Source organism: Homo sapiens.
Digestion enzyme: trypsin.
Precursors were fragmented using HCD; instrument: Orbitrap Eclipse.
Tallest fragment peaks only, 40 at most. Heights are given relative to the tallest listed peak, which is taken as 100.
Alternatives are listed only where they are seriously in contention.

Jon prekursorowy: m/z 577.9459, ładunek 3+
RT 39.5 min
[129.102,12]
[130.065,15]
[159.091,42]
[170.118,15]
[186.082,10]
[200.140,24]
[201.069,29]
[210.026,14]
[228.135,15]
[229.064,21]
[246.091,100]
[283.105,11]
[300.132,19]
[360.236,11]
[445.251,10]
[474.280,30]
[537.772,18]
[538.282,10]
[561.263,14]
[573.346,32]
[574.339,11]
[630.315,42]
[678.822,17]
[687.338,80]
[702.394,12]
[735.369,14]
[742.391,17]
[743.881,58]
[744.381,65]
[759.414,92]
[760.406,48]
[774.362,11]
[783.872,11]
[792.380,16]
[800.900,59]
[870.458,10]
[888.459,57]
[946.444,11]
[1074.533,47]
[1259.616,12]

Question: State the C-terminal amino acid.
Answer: The residue is lysine (K).

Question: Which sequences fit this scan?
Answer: MNINGQWEGEVNGRK [confident, 99%]

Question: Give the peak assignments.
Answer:
ion	m/z
y_1-H2O	129.102
Imm-W	159.091
internal NI-CO	200.140
internal NI	228.135
b_2-NH3	229.064
b_2	246.091
internal NGQ	300.132
y_3	360.236
y_4	474.280
y_9++	537.772
y_5	573.346
y_11++	630.315
y_12-NH3++	678.822
y_12++	687.338
y_6	702.394
y_13-NH3++	735.369
y_7-NH3	742.391
y_13++	743.881
y_13++ isotope	744.381
y_7	759.414
y_14-NH3++	792.380
y_14++	800.900
y_8-H2O	870.458
y_8	888.459
y_9	1074.533
y_11	1259.616